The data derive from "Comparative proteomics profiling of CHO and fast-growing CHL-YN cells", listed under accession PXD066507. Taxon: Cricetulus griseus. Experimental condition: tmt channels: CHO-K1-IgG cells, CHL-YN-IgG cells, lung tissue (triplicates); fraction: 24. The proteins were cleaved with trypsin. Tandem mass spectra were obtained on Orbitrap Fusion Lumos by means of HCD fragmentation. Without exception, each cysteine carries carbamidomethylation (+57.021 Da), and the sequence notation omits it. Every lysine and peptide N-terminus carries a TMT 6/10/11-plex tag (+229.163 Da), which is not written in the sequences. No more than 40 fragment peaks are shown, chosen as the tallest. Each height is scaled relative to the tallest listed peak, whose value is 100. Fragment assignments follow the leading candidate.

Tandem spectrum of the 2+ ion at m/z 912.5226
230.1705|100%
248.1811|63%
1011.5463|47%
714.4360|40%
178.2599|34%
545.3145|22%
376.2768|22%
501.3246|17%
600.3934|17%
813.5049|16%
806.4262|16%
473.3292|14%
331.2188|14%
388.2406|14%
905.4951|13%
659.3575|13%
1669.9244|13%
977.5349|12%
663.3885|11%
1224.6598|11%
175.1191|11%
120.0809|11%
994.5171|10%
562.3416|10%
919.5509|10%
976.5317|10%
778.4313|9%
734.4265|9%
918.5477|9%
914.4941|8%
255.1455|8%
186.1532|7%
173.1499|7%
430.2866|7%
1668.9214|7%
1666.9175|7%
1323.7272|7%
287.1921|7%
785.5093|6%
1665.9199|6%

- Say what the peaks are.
  175.12: y1
914.49: y8
1011.55: y9
1224.66: y11
1323.73: y12
287.19: b1
388.24: b2
501.32: b3
600.39: b4
714.44: b5
813.50: b6
255.15: y2-17
994.52: y9-17
473.33: a3
785.51: a6
120.08: immonium F
230.17: cleaved tag

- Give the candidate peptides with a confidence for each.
  GTLVNVPPPFLGMPR (very high)
Probably mixed in: TVDNFVALATGEK [z=2] - y1 376.28, b2 430.29, b3 545.31, y3 562.34, b4 659.36, y4 663.39, y5 734.43, b5 806.43, b6 905.50, y7 918.55, b7 976.53